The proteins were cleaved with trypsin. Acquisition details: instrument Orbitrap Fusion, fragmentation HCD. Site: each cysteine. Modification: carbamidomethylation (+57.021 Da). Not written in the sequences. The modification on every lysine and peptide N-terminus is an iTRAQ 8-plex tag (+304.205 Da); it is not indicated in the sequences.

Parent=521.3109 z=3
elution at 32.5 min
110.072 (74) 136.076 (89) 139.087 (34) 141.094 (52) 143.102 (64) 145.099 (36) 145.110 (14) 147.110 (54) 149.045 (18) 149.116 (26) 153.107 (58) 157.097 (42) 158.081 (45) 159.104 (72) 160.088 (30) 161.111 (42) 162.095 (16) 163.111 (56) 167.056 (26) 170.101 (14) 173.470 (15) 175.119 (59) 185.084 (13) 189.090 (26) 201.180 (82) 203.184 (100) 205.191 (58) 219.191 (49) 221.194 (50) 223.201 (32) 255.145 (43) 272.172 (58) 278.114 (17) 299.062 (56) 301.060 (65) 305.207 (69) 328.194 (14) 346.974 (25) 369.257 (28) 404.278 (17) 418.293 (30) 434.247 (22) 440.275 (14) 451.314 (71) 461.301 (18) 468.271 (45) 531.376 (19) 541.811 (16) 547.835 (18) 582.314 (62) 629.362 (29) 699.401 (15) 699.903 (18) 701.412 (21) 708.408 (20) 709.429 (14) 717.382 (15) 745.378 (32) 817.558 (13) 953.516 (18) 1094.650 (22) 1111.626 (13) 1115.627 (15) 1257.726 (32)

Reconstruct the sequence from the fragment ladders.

With m/z 521.3109 and charge 3+, the precursor has a neutral mass of 1560.911 Da.

Reading from the C-terminal end, the y series starts at water plus a proton (19.018):
y1 175.119: +156.101 = R
y2 272.172: +97.053 = P
y4 817.558: +545.386 = possibly K(+304.21) + L/I (order not shown)
y6 1094.650: +277.092 = possibly N + Y (order not shown)
Gap between the last y ion and the whole peptide (MH+): 467.27 = Y with the terminal +304.21

b ions read from the N-terminal end; the starting point is a proton (1.007):
b1 468.271: +467.264 = Y with the terminal +304.21
b2 582.314: +114.043 = N
b3 745.378: +163.064 = Y

That gives YNY[545.386 Da]PR; these steps do not settle the rest.

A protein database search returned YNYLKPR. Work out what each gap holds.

545.386 = LK[iTRAQ8plex] (calculated 545.384)
Peptide mass: 1560.924 Da (calculated).

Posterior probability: 0.98
Fragment ions: 136.076 [Y immonium] | 175.119 [y1] | 255.145 [y2-NH3] | 272.172 [y2] | 440.275 [a1] | 468.271 [b1] | 547.835 [y6++] | 582.314 [b2] | 717.382 [a3] | 745.378 [b3] | 817.558 [y4] | 1094.650 [y6]